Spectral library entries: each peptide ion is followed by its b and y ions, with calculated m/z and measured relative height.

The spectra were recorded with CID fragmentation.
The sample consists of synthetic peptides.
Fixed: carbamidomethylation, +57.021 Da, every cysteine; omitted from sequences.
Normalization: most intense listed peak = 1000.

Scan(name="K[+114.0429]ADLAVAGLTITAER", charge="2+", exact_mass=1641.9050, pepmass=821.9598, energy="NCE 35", ms2={304.1616: (20, "y2"), 314.1823: (90, "b2"), 375.1987: (110, "y3"), 392.2216: (30, "b7 2+"), 402.2347: (20, "y7 2+"), 420.7323: (20, "b8 2+"), 429.2092: (140, "b3"), 430.7455: (20, "y8 2+"), 476.2463: (220, "y4"), 477.2744: (20, "b9 2+"), 515.7982: (30, "y10 2+"), 527.7982: (90, "b10 2+"), 542.2933: (190, "b4"), 551.3168: (20, "y11 2+"), 584.3402: (50, "b11 2+"), 589.3304: (320, "y5"), 607.8588: (30, "y12 2+"), 613.3304: (340, "b5"), 634.8641: (40, "b12 2+"), 665.3723: (30, "y13 2+"), 670.3826: (50, "b13 2+"), 690.3781: (560, "y6"), 700.8908: (90, "y14 2+"), 712.3988: (720, "b6"), 734.9039: (70, "b14 2+"), 783.4359: (510, "b7"), 803.4622: (640, "y7"), 840.4574: (70, "b8"), 860.4836: (740, "y8"), 931.5208: (1000, "y9"), 953.5414: (310, "b9"), 1030.5891: (950, "y10"), 1054.5891: (100, "b10"), 1101.6262: (510, "y11"), 1167.6732: (150, "b11"), 1214.7103: (200, "y12"), 1268.7208: (60, "b12"), 1329.7373: (260, "y13"), 1339.7579: (30, "b13"), 1400.7744: (20, "y14"), 1468.8005: (70, "b14")})

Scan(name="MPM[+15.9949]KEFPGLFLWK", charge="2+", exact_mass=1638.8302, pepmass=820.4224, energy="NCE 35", ms2={333.1921: (217, "y2"), 376.1359: (43, "b3"), 439.2010: (174, "b7 2+"), 446.2762: (130, "y3"), 504.2309: (217, "b4"), 524.2537: (87, "b9 2+"), 593.3446: (217, "y4"), 597.7880: (43, "b10 2+"), 632.8581: (174, "y10 2+"), 633.2735: (217, "b5"), 654.3300: (87, "b11 2+"), 706.4286: (826, "y5"), 747.3696: (217, "b12 2+"), 754.9022: (1000, "y12 2+"), 763.4501: (174, "y6"), 780.3419: (957, "b6"), 860.5029: (783, "y7"), 1007.5713: (522, "y8"), 1047.5002: (130, "b9"), 1136.6139: (739, "y9"), 1194.5686: (174, "b10"), 1264.7089: (217, "y10"), 1307.6527: (217, "b11"), 1411.7443: (87, "y11"), 1493.7319: (87, "b12")})

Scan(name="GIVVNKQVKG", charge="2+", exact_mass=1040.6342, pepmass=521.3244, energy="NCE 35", ms2={171.1128: (120, "b2"), 204.1343: (130, "y2"), 270.1812: (250, "b3"), 303.2027: (40, "y3"), 337.2032: (40, "y6 2+"), 369.2496: (90, "b4"), 370.2267: (30, "b7 2+"), 386.7374: (160, "y7 2+"), 419.7609: (20, "b8 2+"), 431.2613: (80, "y4"), 436.2716: (1000, "y8 2+"), 483.2926: (90, "b5"), 483.8084: (110, "b9 2+"), 492.8137: (100, "y9 2+"), 559.3562: (90, "y5"), 611.3875: (60, "b6"), 673.3992: (470, "y6"), 739.4461: (120, "b7"), 772.4676: (510, "y7"), 838.5145: (510, "b8"), 871.5359: (200, "y8")})

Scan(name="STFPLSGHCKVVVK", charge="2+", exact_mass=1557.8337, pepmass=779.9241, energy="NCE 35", ms2={246.1812: (40, "y2"), 345.2496: (40, "y3"), 433.2082: (30, "b4"), 444.3181: (30, "y4"), 507.2817: (50, "y9 2+"), 546.2922: (10, "b5"), 558.2687: (20, "b10 2+"), 563.8237: (50, "y10 2+"), 572.4130: (20, "y5"), 607.8030: (40, "b11 2+"), 612.3501: (1000, "y11 2+"), 633.3243: (70, "b6"), 657.3372: (130, "b12 2+"), 685.8843: (340, "y12 2+"), 690.3457: (20, "b7"), 706.8714: (200, "b13 2+"), 732.4437: (70, "y6"), 736.4081: (80, "y13 2+"), 827.4046: (30, "b8"), 869.5026: (60, "y7"), 926.5240: (120, "y8"), 987.4353: (20, "b9"), 1013.5561: (130, "y9"), 1115.5303: (40, "b10"), 1126.6401: (50, "y10"), 1214.5986: (60, "b11"), 1223.6929: (190, "y11"), 1313.6671: (160, "b12"), 1412.7355: (90, "b13")})

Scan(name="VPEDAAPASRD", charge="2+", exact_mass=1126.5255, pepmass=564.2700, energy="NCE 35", ms2={197.1284: (20, "b2"), 326.1711: (30, "b3"), 377.1779: (20, "y3"), 441.1980: (60, "b4"), 448.2150: (40, "y4"), 466.2094: (10, "y9 2+"), 497.7513: (150, "b10 2+"), 512.2351: (80, "b5"), 514.7358: (1000, "y10 2+"), 545.2678: (590, "y5"), 583.2722: (110, "b6"), 616.3049: (190, "y6"), 687.3420: (120, "y7"), 751.3621: (10, "b8"), 802.3690: (140, "y8"), 931.4116: (150, "y9"), 1028.4644: (10, "y10")})

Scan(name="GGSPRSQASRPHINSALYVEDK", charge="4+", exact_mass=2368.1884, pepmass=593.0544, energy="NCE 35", ms2={202.0822: (30, "b3"), 228.1217: (30, "b5 2+"), 245.6290: (20, "y4 2+"), 262.1397: (160, "y2"), 327.1607: (50, "y5 2+"), 328.8372: (10, "b10 3+"), 383.7027: (50, "y6 2+"), 391.1823: (80, "y3"), 406.8744: (70, "b12 3+"), 414.7016: (10, "b9 2+"), 419.2213: (20, "y7 2+"), 430.2226: (10, "y11 3+"), 444.5691: (70, "b13 3+"), 455.2361: (10, "b5"), 462.7373: (30, "y8 2+"), 482.5834: (760, "b14 3+"), 490.2508: (240, "y4"), 492.7521: (60, "b10 2+"), 511.5941: (500, "b15 3+"), 514.6072: (90, "y13 3+"), 519.7587: (60, "y9 2+"), 535.2731: (440, "b16 3+"), 541.2785: (20, "b11 2+"), 542.2681: (40, "b6"), 567.2969: (260, "y15 3+"), 572.9678: (390, "b17 3+"), 576.3008: (180, "y10 2+"), 609.8080: (1000, "b12 2+"), 627.3223: (170, "b18 3+"), 638.9938: (20, "y17 3+"), 644.8303: (20, "y11 2+"), 653.3141: (600, "y5"), 660.3450: (120, "b19 3+"), 666.3500: (310, "b13 2+"), 670.3267: (20, "b7"), 691.0275: (20, "y18 3+"), 693.3566: (20, "y12 2+"), 703.3593: (220, "b20 3+"), 723.3715: (600, "b14 2+"), 741.3638: (110, "b8"), 752.3891: (260, "y20 3+"), 766.3981: (510, "y6"), 771.4072: (30, "y13 2+"), 802.4060: (590, "b16 2+"), 814.9232: (30, "y14 2+"), 828.3959: (10, "b9"), 837.4352: (110, "y7"), 850.4418: (150, "y15 2+"), 858.9481: (520, "b17 2+"), 924.4673: (240, "y8"), 940.4797: (220, "b18 2+"), 990.0139: (20, "b19 2+"), 1038.5103: (130, "y9")})

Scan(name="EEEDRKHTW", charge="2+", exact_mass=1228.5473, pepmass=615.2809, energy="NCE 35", ms2={205.0972: (70, "y1"), 259.0925: (23, "b2"), 306.1448: (419, "y2"), 364.2036: (186, "y5 2+"), 421.7170: (93, "y6 2+"), 443.2037: (465, "y3"), 462.7121: (93, "b7 2+"), 486.2383: (442, "y7 2+"), 503.1620: (93, "b4"), 513.2360: (791, "b8 2+"), 550.7596: (326, "y8 2+"), 571.2987: (70, "y4"), 659.2631: (70, "b5"), 727.3998: (419, "y5"), 787.3581: (1000, "b6"), 842.4268: (116, "y6"), 924.4170: (302, "b7"), 971.4694: (47, "y7"), 1025.4647: (23, "b8")})

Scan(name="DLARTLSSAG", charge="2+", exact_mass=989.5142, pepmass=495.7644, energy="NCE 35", ms2={147.0764: (43, "y2"), 229.1183: (87, "b2"), 234.1084: (72, "y3"), 300.1554: (43, "b3"), 321.1405: (232, "y4"), 379.2138: (14, "b7 2+"), 422.7298: (145, "b8 2+"), 434.2245: (29, "y5"), 438.2509: (14, "y9 2+"), 456.2565: (101, "b4"), 458.2484: (1000, "b9 2+"), 535.2722: (43, "y6"), 557.3042: (29, "b5"), 670.3882: (507, "b6"), 691.3734: (72, "y7"), 757.4203: (232, "b7"), 762.4105: (232, "y8"), 844.4523: (217, "b8")})